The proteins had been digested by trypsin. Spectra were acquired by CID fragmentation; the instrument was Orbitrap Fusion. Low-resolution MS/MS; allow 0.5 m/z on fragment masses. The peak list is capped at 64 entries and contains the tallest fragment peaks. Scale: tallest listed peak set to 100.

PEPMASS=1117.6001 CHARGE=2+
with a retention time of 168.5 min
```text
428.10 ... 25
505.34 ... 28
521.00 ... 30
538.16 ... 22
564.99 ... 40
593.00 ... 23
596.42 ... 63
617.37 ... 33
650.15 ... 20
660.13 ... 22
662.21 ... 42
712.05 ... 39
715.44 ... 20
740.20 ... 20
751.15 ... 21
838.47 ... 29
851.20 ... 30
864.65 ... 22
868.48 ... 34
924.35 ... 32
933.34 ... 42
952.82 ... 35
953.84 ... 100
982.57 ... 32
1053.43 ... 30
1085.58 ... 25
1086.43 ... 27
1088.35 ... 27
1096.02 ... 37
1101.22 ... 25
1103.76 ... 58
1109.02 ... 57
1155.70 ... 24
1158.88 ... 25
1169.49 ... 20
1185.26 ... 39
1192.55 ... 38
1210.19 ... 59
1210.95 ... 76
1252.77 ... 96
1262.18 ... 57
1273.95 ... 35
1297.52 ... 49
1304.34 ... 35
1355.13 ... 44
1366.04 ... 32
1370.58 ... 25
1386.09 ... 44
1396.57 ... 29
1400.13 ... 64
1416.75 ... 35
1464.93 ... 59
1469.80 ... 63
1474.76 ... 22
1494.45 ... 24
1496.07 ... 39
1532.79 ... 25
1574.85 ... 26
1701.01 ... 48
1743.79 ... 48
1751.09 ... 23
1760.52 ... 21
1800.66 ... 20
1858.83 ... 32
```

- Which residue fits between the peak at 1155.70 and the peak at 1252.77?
  A residue mass of 97.05, that of proline (P), matches the observed gap of 97.07.

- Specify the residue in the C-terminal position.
  It is lysine (K).

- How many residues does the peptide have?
  14 residues long.

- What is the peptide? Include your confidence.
  [TMT6plex]-DTFFQNPQYIFEVK[TMT6plex], firm, 99%

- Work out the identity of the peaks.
  428.10 = b2-H2O, 740.20 = b4, 864.65 = y5, 868.48 = b5, 982.57 = b6, 1109.02 = prec-H2O^2, 1155.70 = y7, 1252.77 = y8, 1370.58 = b9, 1858.83 = b13

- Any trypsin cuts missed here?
  No missed sites.

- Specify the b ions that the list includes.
  b4, b5, b6, b9 and b13.

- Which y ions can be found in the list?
  y5, y7 and y8.

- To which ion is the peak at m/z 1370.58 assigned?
  Peak m/z 1370.58 -> b9: the first 9 residues (DTFFQNPQY), charge 1+.